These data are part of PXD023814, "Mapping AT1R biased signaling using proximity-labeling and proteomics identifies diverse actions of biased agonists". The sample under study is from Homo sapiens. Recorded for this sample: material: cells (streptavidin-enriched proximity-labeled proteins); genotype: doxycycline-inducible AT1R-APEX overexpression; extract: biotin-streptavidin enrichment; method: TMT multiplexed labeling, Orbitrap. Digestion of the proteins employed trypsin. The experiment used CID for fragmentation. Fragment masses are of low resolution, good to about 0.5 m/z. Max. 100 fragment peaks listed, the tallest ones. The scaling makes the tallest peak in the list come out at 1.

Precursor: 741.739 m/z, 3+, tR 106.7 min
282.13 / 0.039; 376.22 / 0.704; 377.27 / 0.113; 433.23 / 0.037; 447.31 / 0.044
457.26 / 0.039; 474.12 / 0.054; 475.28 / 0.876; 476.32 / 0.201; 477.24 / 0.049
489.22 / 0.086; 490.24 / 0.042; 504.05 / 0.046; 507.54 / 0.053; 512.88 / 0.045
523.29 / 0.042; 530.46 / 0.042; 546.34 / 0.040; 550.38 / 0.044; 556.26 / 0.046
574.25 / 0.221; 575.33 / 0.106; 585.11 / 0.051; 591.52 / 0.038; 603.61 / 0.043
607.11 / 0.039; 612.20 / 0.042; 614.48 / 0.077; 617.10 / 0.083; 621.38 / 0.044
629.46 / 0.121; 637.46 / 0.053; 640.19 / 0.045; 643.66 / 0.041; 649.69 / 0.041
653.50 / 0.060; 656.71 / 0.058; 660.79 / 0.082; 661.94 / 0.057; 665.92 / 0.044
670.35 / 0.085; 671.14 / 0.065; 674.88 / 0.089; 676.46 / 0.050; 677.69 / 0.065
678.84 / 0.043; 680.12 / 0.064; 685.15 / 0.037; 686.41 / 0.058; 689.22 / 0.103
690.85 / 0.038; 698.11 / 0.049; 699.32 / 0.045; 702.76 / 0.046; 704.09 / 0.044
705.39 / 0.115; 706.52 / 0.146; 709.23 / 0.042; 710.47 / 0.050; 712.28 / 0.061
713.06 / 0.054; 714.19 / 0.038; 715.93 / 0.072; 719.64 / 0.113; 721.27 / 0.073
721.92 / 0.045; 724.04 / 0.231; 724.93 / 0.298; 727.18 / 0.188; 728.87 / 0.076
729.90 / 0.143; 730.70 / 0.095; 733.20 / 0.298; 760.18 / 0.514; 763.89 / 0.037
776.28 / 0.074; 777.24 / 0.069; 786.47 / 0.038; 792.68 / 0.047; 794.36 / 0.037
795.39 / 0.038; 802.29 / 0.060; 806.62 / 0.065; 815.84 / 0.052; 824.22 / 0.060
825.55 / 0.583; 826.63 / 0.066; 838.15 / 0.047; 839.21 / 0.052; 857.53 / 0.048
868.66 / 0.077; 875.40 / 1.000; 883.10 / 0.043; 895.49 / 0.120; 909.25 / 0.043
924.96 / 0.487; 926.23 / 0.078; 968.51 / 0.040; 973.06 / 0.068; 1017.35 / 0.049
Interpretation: [+229.1629]-TENC[+57.0215]IIDC[+57.0215]LVAMVVK[+229.1629]
Chance of being right: 95%
Calculated mass: 2222.1879 Da; Bonds covered: 6 of 14; From protein: HEAT repeat-containing protein 1 (HEATR1, Q9H583); Location: 1892-1906; Measured neutral mass: 2222.195 Da; Stretches of unproven order: T1-N3, C4-I5, I6-L9, V10-A11, M12-V13
Assigned peaks:
875.40 → y6 or b13²⁺
475.28 → y2
376.22 → y1
825.55 → y12²⁺ or b12²⁺
760.18 → b11²⁺
924.96 → b14²⁺
574.25 → b3
476.32 → y2 isotope
705.39 → y4
377.27 → y1 isotope
575.33 → b3 isotope
689.22 → y10²⁺
674.88 → b9²⁺